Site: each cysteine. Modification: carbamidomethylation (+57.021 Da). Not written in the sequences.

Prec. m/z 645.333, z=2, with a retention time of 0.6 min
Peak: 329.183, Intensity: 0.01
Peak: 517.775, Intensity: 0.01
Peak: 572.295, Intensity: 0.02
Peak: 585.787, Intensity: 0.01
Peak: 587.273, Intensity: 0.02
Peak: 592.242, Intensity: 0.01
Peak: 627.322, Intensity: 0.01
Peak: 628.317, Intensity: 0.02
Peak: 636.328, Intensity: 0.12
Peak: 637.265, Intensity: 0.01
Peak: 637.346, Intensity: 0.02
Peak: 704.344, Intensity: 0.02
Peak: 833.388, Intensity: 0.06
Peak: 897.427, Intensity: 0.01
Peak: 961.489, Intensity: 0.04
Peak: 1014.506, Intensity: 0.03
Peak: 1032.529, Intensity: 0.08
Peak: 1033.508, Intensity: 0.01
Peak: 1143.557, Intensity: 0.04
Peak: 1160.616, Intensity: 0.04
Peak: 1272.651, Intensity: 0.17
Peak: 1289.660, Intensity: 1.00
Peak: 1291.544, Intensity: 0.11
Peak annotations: 329.183 is b3, 572.295 is y10-NH3^2, 636.328 is precursor-H2O^2, 704.344 is y6, 833.388 is y7, 897.427 is b8-H2O, 961.489 is y8, 1014.506 is b9, 1032.529 is y9, 1143.557 is b10, 1160.616 is y10, 1289.660 is precursor
Match: EKAKEEEAVEK
Conf.: 0.99
Mods: none
Chemical formula: C54H92N14O22
Intensity explained: 78%
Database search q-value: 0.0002
Residues whose order the peaks leave open: E6-V9

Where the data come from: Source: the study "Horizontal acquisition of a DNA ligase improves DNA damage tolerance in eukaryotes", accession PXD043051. Taxon: Adineta vaga. Conditions of this sample: material: whole animal soluble protein extract. Proteolysis was carried out with trypsin. Run on timsTOF Pro.